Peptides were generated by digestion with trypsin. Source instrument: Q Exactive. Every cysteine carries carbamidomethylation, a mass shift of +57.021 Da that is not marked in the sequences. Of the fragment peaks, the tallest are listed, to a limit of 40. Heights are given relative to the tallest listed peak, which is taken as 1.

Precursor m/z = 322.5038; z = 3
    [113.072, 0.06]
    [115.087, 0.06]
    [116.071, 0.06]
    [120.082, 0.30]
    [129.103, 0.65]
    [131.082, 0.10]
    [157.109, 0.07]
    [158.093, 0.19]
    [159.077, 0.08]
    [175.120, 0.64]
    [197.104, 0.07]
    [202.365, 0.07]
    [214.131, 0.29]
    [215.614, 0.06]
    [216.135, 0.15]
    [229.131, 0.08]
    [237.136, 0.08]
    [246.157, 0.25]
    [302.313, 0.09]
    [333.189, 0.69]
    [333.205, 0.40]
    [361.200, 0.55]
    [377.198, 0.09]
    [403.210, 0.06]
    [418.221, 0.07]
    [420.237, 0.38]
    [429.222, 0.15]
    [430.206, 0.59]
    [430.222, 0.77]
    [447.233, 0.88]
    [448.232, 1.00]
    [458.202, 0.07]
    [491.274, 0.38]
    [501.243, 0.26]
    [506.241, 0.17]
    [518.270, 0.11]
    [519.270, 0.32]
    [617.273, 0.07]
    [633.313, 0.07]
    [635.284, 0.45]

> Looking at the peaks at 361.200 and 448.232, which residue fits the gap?
The spacing of 87.032 matches serine (S), whose residue mass is 87.032.

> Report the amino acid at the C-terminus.
That is arginine (R).

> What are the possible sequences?
RGFSANSAR
Confidence: 0.99
Runners-up: none

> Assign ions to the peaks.
175.12 is y(1) +R, 246.16 is y(2) +A, 333.19 is y(3) +S, 447.23 is y(4) +N, 518.27 is y(5) +A, 214.13 is b(2) +RG, 361.20 is b(3) +F, 448.23 is b(4) +S, 519.27 is b(5) +A, 633.31 is b(6) +N, 157.11 is y(1)-H2O, 158.09 is y(1)-NH3, 229.13 is y(2)-NH3, 429.22 is y(4)-H2O, 430.21 is y(4)-NH3, 501.24 is y(5)-NH3, 197.10 is b(2)-NH3, 430.22 is b(4)-H2O, 215.61 is b(4)-H2O(2+), 333.21 is a(3), 420.24 is a(4), 491.27 is a(5), 131.08 is internal SA-CO, 159.08 is internal SA, 120.08 is immonium F

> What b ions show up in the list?
b2, b3, b4, b5 and b6.

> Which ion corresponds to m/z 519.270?
Ion b(5) is the peak at m/z 519.270: the first 5 residues (RGFSA), charge 1+.